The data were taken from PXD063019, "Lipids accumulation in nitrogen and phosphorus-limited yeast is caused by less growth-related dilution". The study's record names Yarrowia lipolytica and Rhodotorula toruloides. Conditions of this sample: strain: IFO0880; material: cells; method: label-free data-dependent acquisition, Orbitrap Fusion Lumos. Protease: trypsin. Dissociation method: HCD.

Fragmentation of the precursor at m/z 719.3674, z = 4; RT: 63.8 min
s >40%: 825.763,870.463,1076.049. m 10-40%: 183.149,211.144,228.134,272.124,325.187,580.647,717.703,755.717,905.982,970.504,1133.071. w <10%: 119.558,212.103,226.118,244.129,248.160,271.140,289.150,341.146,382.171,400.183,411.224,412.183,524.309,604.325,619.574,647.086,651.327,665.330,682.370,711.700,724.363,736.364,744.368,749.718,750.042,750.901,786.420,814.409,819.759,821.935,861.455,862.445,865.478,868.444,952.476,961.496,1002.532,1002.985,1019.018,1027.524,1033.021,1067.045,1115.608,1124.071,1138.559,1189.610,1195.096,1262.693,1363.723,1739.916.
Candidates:
#1 GDVQPLNPNEAPAAHTFIHNNLLYTK, 99%
Chemical formula: C129H196N36O39
Mass error: -1.9 ppm
Bonds covered: 20 of 25
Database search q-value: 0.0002
Observed mass: 2873.440 Da
Peaks accounted for: y22³⁺ at 825.763, y19²⁺ at 1076.049, y15²⁺ at 870.463, y19³⁺ at 717.703, internal-VQP at 325.187, y20²⁺ at 1133.071, y20³⁺ at 755.717, b3 at 272.124, y16²⁺ at 905.982, internal-VQ at 228.134, y15³⁺ at 580.647, y17²⁺ at 970.504, internal-PL at 211.144, internal-PL-CO at 183.149, b4 at 400.183, y18²⁺ at 1027.524, y8 at 1002.532, y19-H2O²⁺ at 1067.045, y15-H2O²⁺ at 861.455, y17-H2O²⁺ at 961.496, y12²⁺ at 750.901, internal-PNE at 341.146, internal-PNEA at 412.183, internal-NP at 212.103, a3 at 244.129, internal-QP at 226.118, y10 at 1262.693, y14²⁺ at 821.935, y3 at 411.224, y13²⁺ at 786.420, y11 at 1363.723, y21²⁺ at 1189.610, y2 at 248.160, y16³⁺ at 604.325, y7 at 865.478, y9 at 1115.608, y23³⁺ at 868.444, y11²⁺ at 682.370, b4-H2O at 382.171, b7 at 724.363, y15 at 1739.916, y18-NH3²⁺ at 1019.018, y20-H2O²⁺ at 1124.071, y4 at 524.309